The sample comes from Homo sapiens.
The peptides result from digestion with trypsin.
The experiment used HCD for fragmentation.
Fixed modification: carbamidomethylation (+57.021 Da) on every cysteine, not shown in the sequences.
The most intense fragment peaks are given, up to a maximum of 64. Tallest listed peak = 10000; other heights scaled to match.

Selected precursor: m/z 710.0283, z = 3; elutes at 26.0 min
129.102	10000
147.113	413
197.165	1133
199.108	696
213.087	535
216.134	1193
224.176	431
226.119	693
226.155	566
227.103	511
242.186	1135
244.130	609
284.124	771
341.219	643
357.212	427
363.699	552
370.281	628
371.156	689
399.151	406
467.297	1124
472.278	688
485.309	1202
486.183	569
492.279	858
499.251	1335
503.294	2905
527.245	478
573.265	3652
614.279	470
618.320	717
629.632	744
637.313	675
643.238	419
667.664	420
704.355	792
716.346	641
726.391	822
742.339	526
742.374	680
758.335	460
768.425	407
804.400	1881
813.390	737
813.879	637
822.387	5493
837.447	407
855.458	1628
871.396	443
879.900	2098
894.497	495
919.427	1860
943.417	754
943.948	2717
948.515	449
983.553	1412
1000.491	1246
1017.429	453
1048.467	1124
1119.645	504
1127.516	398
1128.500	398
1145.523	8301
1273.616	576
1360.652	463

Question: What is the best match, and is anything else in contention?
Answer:
  KIKDPDASKPEDWDERAK, high

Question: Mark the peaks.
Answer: y1 +K = 147.113; y4 +ERA = 503.294; y5 +D = 618.320; y6 +W = 804.400; y7 +D = 919.427; y8 +E = 1048.467; y9 +P = 1145.523; y9^2 = 573.265; y10 +K = 1273.616; y10^2 = 637.313; y11 +S = 1360.652; y12^2 +A = 716.346; y14^2 +PD = 822.387; y15^2 +D = 879.900; y16^2 +K = 943.948; y16^3 = 629.632; y17^2 +I = 1000.491; b2 +KI = 242.186; b3 +K = 370.281; b4 +D = 485.309; b7 +PDA = 768.425; b8 +S = 855.458; b9 +K = 983.553; b9^2 = 492.279; b14^2 = 813.390; y1-H2O = 129.102; y9-H2O = 1127.516; y9-NH3 = 1128.500; y14-NH3^2 = 813.879; b2-H2O = 224.176; b4-H2O = 467.297; b8-H2O = 837.447; p-NH3^3 = 704.355; PE-CO internal = 199.108; DP internal = 213.087; SK internal = 216.134; KP internal = 226.155; PE internal = 227.103; KD internal = 244.130; PDA internal = 284.124; IKD internal = 357.212; PDAS internal = 371.156; DPDA internal = 399.151; PDASK internal = 499.251; PEDWD internal = 643.238